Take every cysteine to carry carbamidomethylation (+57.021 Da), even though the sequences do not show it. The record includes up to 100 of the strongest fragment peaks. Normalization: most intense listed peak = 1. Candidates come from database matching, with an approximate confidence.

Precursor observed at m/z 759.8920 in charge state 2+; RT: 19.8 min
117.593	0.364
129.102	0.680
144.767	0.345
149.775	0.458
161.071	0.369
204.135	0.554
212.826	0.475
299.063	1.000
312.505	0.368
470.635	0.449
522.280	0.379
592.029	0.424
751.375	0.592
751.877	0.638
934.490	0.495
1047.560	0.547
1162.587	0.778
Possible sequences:
- NNKDITSEADVKGK (0.90)
Theoretical neutral mass: 1517.7686 Da
Share of listed intensity explained: 48%
Backbone bonds with an ion: 4 of 13
Protein match: Cystine ABC transporter (Substrate-binding lipoprotein) (BATR1942_20480, A0ABM5M4V6)
Taxon: Bacillus atrophaeus
Observed mass: 1517.769 Da
Stretches of unproven order: N1-K3, T6-K12, G13-K14
What each peak is: y2 +GK 204.14; y9 934.49; y10 +I 1047.56; y11 +D 1162.59; y1-H2O 129.10; precursor-NH3 2+ 751.38; precursor-NH3 2+ iso1 751.88

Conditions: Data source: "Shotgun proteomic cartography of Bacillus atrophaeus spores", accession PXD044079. This sample is of Bacillus atrophaeus ATCC 9372 origin. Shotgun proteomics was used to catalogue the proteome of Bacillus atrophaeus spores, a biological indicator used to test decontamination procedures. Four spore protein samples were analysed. Sample details: strain: ATCC 9372; material: spores; extract: SDS-PAGE single band, trypsin digest. The digestion used trypsin. Analysis was carried out on Q Exactive HF.